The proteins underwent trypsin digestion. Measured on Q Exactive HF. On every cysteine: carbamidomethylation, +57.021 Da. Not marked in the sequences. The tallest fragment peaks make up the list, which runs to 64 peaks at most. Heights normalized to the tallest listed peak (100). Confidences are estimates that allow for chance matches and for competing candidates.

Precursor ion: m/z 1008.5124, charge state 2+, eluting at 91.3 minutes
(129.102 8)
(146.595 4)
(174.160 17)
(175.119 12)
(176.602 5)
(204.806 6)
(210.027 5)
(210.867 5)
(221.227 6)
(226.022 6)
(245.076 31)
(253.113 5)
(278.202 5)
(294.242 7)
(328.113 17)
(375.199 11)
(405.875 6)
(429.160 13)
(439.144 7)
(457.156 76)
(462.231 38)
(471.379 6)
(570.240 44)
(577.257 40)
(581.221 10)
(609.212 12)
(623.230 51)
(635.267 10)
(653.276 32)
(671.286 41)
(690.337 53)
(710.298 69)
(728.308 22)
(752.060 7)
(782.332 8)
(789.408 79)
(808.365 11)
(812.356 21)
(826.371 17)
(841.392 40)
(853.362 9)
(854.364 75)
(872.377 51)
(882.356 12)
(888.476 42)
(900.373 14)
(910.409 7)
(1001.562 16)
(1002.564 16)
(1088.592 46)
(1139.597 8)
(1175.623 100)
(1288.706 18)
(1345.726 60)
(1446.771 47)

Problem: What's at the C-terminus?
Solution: Arginine [R].

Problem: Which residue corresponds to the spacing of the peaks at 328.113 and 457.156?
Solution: A gap of 129.043 fits glutamate (E), residue mass 129.043.

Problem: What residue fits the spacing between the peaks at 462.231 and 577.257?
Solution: The match is aspartate (D): gap 115.026, residue mass 115.027.

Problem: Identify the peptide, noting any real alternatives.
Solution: [-17.0265]-QTDELTGLSSLVVLDSAER
Reliability: 99%

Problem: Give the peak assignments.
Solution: 175.12 y1; 375.20 y3; 462.23 y4; 577.26 y5; 690.34 y6; 789.41 y7; 888.48 y8; 1001.56 y9; 1088.59 y10; 1175.62 y11; 1288.71 y12; 1345.73 y13; 1446.77 y14; 328.11 b3; 457.16 b4; 570.24 b5; 671.29 b6; 728.31 b7; 841.39 b8; 439.14 b4-H2O; 653.28 b6-H2O; 710.30 b7-H2O; 910.41 b9-H2O; 429.16 a4; 245.08 int. DE; 1002.56 y9 M+1

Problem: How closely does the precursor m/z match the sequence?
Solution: The expected m/z is 1008.5102, making the error +2.2 ppm.